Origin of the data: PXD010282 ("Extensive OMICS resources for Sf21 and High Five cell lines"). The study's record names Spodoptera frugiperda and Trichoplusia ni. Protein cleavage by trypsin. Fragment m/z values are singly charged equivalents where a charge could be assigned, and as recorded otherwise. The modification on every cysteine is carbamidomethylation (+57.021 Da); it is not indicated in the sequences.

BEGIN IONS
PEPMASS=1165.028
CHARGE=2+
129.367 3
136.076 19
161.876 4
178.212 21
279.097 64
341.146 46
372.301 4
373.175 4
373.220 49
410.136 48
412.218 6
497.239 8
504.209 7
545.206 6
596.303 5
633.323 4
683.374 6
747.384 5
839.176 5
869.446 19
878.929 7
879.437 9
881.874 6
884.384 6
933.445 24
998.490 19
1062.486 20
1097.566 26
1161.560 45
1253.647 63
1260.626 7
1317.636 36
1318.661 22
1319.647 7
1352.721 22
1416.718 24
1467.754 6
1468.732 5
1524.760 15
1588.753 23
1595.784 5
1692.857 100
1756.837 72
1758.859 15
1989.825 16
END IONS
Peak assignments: 373.22 (y3 +PTR); 747.38 (y6 +M[+15.9949]NI); 933.45 (y8 +GE); 1062.49 (y9 +E); 1161.56 (y10 +V); 1260.63 (y11 +V); 1317.64 (y12 +G); 1416.72 (y13 +V); 1588.75 (y15 +GD); 1756.84 (y17 +PA); 878.93 (y17++); 279.10 (b2 +YD); 410.14 (b3 +M); 869.45 (y8-CH4SO); 998.49 (y9-CH4SO); 1253.65 (y12-CH4SO); 1352.72 (y13-CH4SO); 1524.76 (y15-CH4SO); 1692.86 (y17-CH4SO); 341.15 (internal PAGD); 497.24 (internal PAGDVG); 504.21 (internal EM[+15.9949]NI); 136.08 (imm(Y)); 879.44 (y17++ iso1)
Interpretation: YDMYPAGDVGVVEGEM[+15.9949]NIPTR (prob. 0.99)
Modified residues: oxidation on M16 | Calculated mass: 2328.0402 Da | Share of listed intensity explained: 80% | Stretches of unproven order: Y1-D2, P5-A6, G7-D8, G14-E15, M16-I18, P19-R21